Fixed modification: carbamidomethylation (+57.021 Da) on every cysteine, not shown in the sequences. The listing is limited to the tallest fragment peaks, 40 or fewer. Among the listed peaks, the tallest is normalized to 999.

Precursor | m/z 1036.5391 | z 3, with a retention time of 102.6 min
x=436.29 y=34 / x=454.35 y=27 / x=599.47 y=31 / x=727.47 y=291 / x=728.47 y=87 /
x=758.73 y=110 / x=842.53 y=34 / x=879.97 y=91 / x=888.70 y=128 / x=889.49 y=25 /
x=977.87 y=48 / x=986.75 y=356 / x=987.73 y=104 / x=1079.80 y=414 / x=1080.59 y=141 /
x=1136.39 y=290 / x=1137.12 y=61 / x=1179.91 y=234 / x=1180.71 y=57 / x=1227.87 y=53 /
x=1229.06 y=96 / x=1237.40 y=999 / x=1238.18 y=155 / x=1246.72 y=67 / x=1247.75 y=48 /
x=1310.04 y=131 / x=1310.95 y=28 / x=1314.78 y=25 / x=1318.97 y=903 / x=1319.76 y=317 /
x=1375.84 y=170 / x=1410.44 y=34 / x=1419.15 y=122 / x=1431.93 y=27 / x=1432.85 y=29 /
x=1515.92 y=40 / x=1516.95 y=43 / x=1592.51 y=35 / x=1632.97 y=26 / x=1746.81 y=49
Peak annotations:
y6+	727.47
y7+ +D	842.53
y10+ +YQL	1246.72
y13+ +GPD	1515.92
y13++	758.73
y15++ +FL	888.70
y17++ +PV	986.75
y19++ +GE	1079.80
y21++ +SL	1179.91
y22++ +N[Deamidated]	1237.40
y23++ +Y	1318.97
y25++ +SL	1419.15
b17+	1746.81
b5-H2O+	454.35
b13-H2O+	1314.78
b11+ or y20++	1136.39
y23-H2O++ or y23-NH3++	1310.04
y6+ isotope	728.47
y10+ isotope	1247.75
y13+ isotope	1516.95
Call: ASLSLYN[Deamidated]SLGEPVFLGPDYQLDPVLDRK
Certainty: 0.65
Other candidates: ASLSLYNSLGEPVFLGPDYQ[Deamidated]LDPVLDRK (confidence 0.10)
Observed mass: 3106.595 Da

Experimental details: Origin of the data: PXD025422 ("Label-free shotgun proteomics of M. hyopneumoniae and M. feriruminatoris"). The study covers Mesomycoplasma hyopneumoniae 232 and Mycoplasma feriruminatoris. Sample conditions: strain: 232; material: cells; medium: Hayflick medium without glucose with 0.5% sodium pyruvate; time: 48 h growth. The digestion used trypsin. Spectra from LTQ Orbitrap Velos, fragmentation method CID. Low-resolution MS/MS; allow 0.5 m/z on fragment masses.